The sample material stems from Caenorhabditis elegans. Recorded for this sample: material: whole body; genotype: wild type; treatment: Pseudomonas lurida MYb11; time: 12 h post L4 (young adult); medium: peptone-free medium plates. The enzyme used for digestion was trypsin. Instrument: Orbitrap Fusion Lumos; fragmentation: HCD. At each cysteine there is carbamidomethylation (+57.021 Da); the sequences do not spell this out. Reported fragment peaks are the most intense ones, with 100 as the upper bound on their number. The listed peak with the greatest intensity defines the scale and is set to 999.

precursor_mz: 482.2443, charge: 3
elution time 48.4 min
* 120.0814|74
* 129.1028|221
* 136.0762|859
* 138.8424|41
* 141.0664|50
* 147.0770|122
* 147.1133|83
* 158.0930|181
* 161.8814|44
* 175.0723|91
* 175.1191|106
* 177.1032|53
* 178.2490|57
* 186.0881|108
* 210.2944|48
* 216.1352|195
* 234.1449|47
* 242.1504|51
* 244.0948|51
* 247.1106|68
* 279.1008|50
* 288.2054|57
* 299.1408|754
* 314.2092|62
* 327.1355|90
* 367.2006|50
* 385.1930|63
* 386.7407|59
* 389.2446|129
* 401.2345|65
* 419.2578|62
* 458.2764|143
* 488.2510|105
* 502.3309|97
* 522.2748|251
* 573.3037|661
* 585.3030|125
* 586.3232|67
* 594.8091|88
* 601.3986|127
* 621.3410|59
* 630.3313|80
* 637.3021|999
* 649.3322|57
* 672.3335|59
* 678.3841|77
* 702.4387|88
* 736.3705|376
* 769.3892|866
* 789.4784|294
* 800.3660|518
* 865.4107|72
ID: NAAGFSKPSPPSER
ID confidence: almost certain
Modifications: none; Error: +0.3 ppm; Organism: Caenorhabditis elegans; Neutral mass: 1443.711 Da; Residues whose order the peaks leave open: N1-A2, G4-K7, P11-E13
Fragment assignments: {"175.1191": "y(1)", "488.2510": "y(4)", "585.3030": "y(5)", "672.3335": "y(6)", "769.3892": "y(7)", "385.1930": "y(7)++", "594.8091": "y(11)++", "630.3313": "y(12)++", "186.0881": "b(2)", "158.0930": "a(2)", "120.0814": "immonium F"}